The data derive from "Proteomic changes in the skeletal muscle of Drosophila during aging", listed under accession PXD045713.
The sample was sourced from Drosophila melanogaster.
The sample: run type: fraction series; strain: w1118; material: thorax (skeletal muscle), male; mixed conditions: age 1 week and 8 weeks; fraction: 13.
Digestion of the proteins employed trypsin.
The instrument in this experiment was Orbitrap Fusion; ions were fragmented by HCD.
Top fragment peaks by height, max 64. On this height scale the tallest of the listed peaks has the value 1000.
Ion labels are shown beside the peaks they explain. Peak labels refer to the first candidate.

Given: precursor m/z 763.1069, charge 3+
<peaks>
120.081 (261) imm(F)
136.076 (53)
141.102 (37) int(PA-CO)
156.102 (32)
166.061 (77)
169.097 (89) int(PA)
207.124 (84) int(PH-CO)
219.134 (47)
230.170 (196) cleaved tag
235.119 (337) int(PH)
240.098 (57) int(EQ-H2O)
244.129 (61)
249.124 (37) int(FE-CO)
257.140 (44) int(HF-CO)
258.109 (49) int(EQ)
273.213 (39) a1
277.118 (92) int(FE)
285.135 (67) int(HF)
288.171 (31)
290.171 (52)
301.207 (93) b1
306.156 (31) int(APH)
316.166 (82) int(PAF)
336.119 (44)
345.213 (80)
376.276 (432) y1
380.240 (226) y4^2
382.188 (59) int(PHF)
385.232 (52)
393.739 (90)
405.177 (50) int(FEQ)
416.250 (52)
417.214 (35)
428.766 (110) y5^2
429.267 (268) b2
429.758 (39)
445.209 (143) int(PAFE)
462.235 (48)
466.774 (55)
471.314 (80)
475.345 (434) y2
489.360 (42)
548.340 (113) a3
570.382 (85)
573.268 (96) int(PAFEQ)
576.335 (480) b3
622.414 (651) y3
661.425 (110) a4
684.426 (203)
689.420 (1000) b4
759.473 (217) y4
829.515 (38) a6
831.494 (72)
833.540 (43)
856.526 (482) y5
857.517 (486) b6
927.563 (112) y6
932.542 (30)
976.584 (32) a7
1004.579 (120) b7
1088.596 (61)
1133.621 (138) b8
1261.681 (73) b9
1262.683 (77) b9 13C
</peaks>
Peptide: (tmt)-AQFLPAFEQVAPHFVK(tmt) [confident]
Modifications: a TMT 6/10/11-plex tag on the N-terminus and a TMT 6/10/11-plex tag on K16
Matched intensity: 84%
Backbone bonds with an ion: 14 of 15
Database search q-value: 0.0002
Protein: FI07923p (Karybeta3, Q9VN44)
Residues: 856-871
Observed mass: 2286.299 Da
Residues the ladder does not order: P5-A6